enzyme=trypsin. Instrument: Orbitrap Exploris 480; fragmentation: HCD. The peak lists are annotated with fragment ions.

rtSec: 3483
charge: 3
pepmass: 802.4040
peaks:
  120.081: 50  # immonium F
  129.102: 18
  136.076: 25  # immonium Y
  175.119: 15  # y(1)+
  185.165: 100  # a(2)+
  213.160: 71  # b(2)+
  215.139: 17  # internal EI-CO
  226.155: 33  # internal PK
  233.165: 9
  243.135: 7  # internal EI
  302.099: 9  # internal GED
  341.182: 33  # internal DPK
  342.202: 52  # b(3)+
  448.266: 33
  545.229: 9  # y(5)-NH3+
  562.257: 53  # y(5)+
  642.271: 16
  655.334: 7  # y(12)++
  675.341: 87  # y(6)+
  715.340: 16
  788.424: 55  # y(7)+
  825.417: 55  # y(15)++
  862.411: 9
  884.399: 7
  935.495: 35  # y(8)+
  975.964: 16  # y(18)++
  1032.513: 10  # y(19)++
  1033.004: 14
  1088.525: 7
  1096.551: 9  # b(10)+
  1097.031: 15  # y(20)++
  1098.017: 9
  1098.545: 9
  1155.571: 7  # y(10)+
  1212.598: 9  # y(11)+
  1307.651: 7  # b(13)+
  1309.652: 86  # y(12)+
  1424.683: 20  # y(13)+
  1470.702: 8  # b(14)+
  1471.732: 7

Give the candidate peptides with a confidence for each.
LVEIGEDPKDPGGYFIINGSER - 0.99